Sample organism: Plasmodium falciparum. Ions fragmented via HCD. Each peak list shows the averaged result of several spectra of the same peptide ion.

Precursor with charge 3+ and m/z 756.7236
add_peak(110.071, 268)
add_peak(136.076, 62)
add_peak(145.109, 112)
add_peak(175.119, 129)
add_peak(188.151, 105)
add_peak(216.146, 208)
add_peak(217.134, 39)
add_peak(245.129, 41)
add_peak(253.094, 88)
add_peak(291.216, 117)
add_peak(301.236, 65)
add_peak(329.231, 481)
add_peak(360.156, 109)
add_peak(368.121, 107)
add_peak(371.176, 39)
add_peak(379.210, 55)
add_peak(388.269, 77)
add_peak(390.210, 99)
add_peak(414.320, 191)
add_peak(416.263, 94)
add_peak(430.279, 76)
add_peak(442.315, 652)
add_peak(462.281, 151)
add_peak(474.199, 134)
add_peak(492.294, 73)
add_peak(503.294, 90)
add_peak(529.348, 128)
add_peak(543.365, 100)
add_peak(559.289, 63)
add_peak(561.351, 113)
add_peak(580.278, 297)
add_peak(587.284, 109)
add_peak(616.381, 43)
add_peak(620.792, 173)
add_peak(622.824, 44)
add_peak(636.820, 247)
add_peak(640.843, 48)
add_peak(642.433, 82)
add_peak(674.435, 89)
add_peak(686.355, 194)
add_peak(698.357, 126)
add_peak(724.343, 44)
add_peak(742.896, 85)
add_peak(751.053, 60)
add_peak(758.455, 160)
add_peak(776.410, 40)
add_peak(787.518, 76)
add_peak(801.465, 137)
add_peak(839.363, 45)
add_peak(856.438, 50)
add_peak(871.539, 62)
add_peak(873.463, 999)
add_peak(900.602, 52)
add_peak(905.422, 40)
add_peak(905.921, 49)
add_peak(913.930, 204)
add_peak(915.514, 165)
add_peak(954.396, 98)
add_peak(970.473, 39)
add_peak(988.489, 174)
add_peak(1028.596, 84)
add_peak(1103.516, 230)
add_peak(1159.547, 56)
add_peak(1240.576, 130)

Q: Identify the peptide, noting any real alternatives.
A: (+144.10)-ALLPFDNLHDDPC(+57.02)LLTNR
ID confidence: firm, 99%

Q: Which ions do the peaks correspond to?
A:
  110.07 imm H
  145.11 tag ion
  175.12 y1
  188.15 a1
  216.15 b1
  217.13 internal PF-CO
  245.13 internal PF
  253.09 internal HD
  301.24 a2
  329.23 b2
  360.16 internal PFD
  368.12 internal HDD
  371.18 internal PC(+57.02)L
  390.21 y3
  414.32 a3
  442.32 b3
  474.20 internal PFDN
  503.29 y4
  587.28 internal PFDNL
  616.38 y5
  620.79 y10²⁺
  640.84 b10²⁺
  698.36 b11²⁺
  724.34 internal PFDNLH
  751.05 precursor-NH3³⁺
  776.41 y6
  801.47 b6
  856.44 y7-NH3
  873.46 y7
  905.42 y15-NH3²⁺
  905.92 y15-NH3²⁺ iso1
  913.93 y15²⁺
  915.51 b7
  970.47 y16²⁺
  988.49 y8
  1028.60 b8
  1103.52 y9
  1240.58 y10

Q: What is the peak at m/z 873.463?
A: It is y7 at m/z 873.463: the last 7 residues (PCLLTNR), charge 1+.

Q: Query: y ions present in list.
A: y1, y3, y4, y5, y6, y7, y8, y9, y10, y15 and y16.

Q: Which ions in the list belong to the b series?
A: b1, b2, b3, b6, b7, b8, b10 and b11.